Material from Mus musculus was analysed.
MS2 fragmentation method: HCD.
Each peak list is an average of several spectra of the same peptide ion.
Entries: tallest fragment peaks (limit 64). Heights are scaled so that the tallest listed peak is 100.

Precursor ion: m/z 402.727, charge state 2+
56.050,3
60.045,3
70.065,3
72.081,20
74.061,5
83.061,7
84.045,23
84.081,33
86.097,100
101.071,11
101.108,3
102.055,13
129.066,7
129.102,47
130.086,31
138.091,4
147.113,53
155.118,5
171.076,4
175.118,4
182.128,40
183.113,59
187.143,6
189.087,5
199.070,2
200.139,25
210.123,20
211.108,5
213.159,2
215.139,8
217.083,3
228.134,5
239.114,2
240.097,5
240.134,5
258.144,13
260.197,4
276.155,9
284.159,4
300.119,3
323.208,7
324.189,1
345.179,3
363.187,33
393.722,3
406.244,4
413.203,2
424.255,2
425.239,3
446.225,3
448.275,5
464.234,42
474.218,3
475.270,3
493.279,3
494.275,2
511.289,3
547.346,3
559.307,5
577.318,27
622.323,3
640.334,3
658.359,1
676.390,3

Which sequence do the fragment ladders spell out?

The precursor appears at m/z 402.727 with charge 2+; its neutral mass is 803.439 Da.

y-ion ladder, read starting at the C-terminus, from H2O plus a proton (19.018):
y1 147.113: +128.095 = K
y2 276.155: +129.042 = E
y3 363.187: +87.032 = S
y4 464.234: +101.047 = T
y5 577.318: +113.084 = L/I
y6 676.390: +99.072 = V
Difference between MH+ and the last y ion: 128.06 = Q

Answer: the peptide is QVLTSEK, with calculated mass 803.439 Da. These steps cannot tell L from I.

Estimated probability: 0.99
What each peak is:
ion	m/z
y(1)+	147.113
y(2)+	276.155
y(3)+	363.187
y(4)+	464.234
y(5)+	577.318
y(6)+	676.390
b(2)+	228.134
y(1)-H2O+	129.102
y(1)-NH3+	130.086
y(2)-H2O+	258.144
y(3)-H2O+	345.179
y(4)-H2O+	446.225
y(5)-H2O+	559.307
b(2)-H2O+	210.123
b(2)-NH3+	211.108
b(3)-H2O+	323.208
b(3)-NH3+	324.189
b(4)-H2O+	424.255
b(4)-NH3+	425.239
b(5)-H2O+	511.289
b(6)-H2O+	640.334
a(1)+	101.071
a(2)+	200.139
parent-H2O++	393.722
int TS-H2O	171.076
int LT-CO	187.143
int TS	189.087
int SE-H2O	199.070
int VL	213.159
int LT	215.139
int SE	217.083
Imm-S	60.045
Imm-V	72.081
Imm-T	74.061
Imm-E-H2O	84.045
Imm-K-NH3	84.081
Imm-L/I	86.097
Imm-K	101.108
Imm-E	102.055